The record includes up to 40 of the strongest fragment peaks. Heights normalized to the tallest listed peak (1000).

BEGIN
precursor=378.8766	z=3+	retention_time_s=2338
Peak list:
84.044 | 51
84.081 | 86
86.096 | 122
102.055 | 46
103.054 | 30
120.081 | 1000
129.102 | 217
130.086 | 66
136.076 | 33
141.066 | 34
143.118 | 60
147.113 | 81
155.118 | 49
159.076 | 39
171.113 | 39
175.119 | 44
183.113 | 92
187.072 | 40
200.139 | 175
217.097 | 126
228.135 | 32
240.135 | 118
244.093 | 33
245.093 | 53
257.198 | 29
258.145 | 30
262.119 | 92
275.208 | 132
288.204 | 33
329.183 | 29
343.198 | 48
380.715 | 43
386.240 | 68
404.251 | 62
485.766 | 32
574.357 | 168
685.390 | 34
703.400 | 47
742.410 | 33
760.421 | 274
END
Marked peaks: 147.11 is y1, 275.21 is y2, 404.25 is y3, 574.36 is y5, 703.40 is y6, 760.42 is y7, 380.72 is y7^2+, 262.12 is b2, 129.10 is y1-H2O, 130.09 is y1-NH3, 257.20 is y2-H2O, 386.24 is y3-H2O, 685.39 is y6-H2O, 343.20 is y6-H2O^2+, 742.41 is y7-H2O, 485.77 is y9-NH3^2+, 245.09 is b2-NH3, 143.12 is internal LG-CO, 159.08 is internal GE-CO, 171.11 is internal LG, 187.07 is internal GE, 200.14 is internal NL-CO, 228.14 is internal NL, 240.14 is internal EK-H2O, 244.09 is internal GEG, 258.15 is internal EK, 84.04 is imm. E-H2O, 84.08 is imm. K-NH3, 86.10 is imm. L/I, 102.06 is imm. E, 120.08 is imm. F
Best hit: FNLGEGLEKK, 99%
Calculated mass: 1133.6081 Da
Intensity explained: 88%
Cleavages seen: 7 of 9
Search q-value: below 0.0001
Protein match: Elongation factor Ts, mitochondrial (EFTS, A0A9D4YQ80)
Location: 789-798
Species: Pisum sativum
Neutral mass: 1133.608 Da
Residues whose order the peaks leave open: F1-N2, G6-L7

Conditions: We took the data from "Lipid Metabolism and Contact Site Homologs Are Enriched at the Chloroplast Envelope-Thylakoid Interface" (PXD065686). The sample under study is from Lathyrus oleraceus. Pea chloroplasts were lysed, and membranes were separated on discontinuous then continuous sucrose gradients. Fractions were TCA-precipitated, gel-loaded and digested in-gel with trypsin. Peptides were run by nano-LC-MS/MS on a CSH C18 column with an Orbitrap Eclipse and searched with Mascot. Conditions of this sample: material: chloroplast membrane fraction; extract: sucrose gradient membrane fraction, in-gel tryptic digest. The peptides come from proteins digested with trypsin. The measurements were made on Orbitrap Eclipse.